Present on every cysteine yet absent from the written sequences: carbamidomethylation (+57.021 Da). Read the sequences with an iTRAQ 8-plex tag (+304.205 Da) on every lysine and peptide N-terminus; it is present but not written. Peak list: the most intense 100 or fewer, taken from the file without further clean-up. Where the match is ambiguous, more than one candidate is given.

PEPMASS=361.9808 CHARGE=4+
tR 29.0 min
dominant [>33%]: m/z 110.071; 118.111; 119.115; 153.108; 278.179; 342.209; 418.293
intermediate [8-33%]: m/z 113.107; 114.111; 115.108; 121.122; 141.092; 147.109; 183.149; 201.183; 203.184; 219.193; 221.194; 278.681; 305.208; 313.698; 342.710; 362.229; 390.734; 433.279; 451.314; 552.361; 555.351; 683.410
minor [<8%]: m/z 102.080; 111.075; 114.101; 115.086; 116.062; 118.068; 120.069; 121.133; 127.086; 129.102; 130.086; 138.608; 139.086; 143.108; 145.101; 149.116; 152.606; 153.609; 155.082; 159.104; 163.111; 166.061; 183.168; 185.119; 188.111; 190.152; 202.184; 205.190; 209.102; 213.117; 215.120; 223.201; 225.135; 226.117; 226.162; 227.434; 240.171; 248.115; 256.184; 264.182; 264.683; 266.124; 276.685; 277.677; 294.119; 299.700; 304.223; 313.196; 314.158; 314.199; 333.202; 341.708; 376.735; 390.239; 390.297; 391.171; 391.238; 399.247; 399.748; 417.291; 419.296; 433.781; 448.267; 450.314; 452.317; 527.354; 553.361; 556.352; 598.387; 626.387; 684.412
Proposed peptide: IHAGPITK (confidence 99%)
Precursor error: -5.7 ppm
Matched intensity: 71%
Bonds covered: 7 of 7
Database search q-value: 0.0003
Source protein: Proteasome 26S subunit, ATPase 6 (PSMC6, A0A8C2PIN2)
Measured neutral mass: 1443.894 Da
Residues the ladder does not order: none
Explained peaks: 110.07 [H immonium] | 111.08 [H immonium M+1] | 113.11 [tag reporter] | 114.11 [tag reporter] | 115.11 [tag reporter] | 118.11 [tag reporter] | 119.12 [tag reporter] | 121.12 [tag reporter] | 127.09 [int. GP-CO] | 155.08 [int. GP] | 209.10 [int. HA] | 226.12 [int. AGP] | 226.16 [y1++] | 266.12 [int. HAG] | 276.69 [y2++] | 278.18 [b2++] | 278.68 [b2++ M+1] | 305.21 [tag ion] | 313.70 [b3++] | 314.20 [b3++ M+1] | 333.20 [b4-H2O++] | 342.21 [b4++] | 342.71 [b4++ M+1] | 390.30 [a1] | 390.73 [b5++] | 391.24 [b5++ M+1] | 418.29 [b1] | 419.30 [b1 M+1] | 451.31 [y1] | 452.32 [y1 M+1] | 527.35 [a2] | 552.36 [y2] | 553.36 [y2 M+1] | 555.35 [b2] | 556.35 [b2 M+1] | 626.39 [b3] | 683.41 [b4] | 684.41 [b4 M+1]

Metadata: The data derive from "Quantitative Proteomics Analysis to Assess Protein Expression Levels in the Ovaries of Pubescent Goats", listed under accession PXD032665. The sample was taken from Capra hircus. Recorded for this sample: strain: Anhui white goat; material: ovary; itraq mix: prepubertal and pubertal ovaries. The peptides result from digestion with trypsin. MS instrument: Q Exactive HF.